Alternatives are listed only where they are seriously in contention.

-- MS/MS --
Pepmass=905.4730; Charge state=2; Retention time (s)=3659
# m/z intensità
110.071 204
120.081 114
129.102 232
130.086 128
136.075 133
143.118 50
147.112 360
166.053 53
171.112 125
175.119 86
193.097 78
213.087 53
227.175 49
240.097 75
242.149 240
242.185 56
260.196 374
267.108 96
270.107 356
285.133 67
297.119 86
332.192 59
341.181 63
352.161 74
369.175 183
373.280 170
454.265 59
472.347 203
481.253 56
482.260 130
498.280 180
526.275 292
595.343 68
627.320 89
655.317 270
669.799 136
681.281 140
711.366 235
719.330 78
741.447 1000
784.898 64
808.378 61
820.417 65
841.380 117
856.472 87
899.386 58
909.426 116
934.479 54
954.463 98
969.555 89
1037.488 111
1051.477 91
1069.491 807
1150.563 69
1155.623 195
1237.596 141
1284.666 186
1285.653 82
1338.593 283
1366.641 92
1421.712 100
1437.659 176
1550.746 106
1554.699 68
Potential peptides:
#1 GLAFHEGELDPGDVILK	near certain
PTMs: none
Molecular formula: C82H128N20O26
Calculated monoisotopic mass: 1808.9309 Da
Error: +0.3 ppm
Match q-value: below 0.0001
Neutral mass: 1808.931 Da
Fragment annotation: 147.112: y1 | 260.196: y2 | 373.280: y3 | 472.347: y4 | 741.447: y7 | 856.472: y8 | 969.555: y9 | 1155.623: y11 | 1284.666: y12 | 1421.712: y13 | 711.366: y13^2 | 784.898: y14^2 | 820.417: y15^2 | 171.112: b2 | 242.149: b3 | 526.275: b5 | 655.317: b6 | 841.380: b8 | 954.463: b9 | 1069.491: b10 | 1338.593: b13 | 669.799: b13^2 | 1437.659: b14 | 719.330: b14^2 | 1550.746: b15 | 129.102: y1-H2O | 130.086: y1-NH3 | 242.185: y2-H2O | 1051.477: b10-H2O | 143.118: a2 | 498.280: a5 | 627.320: a6 | 213.087: DP internal | 227.175: IL internal | 267.108: HE internal | 270.107: DPG internal | 285.133: FH internal | 369.175: PGDV internal | 482.260: PGDVI internal | 595.343: PGDVIL internal | 110.071: imm. H | 120.081: imm. F

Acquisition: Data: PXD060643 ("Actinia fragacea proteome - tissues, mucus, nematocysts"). Sample species: Actinia fragacea. Recorded for this sample: material: nematocysts; extract: SDT buffer protein extract, trypsin digest. Digest: trypsin. Data acquired on Q Exactive HF.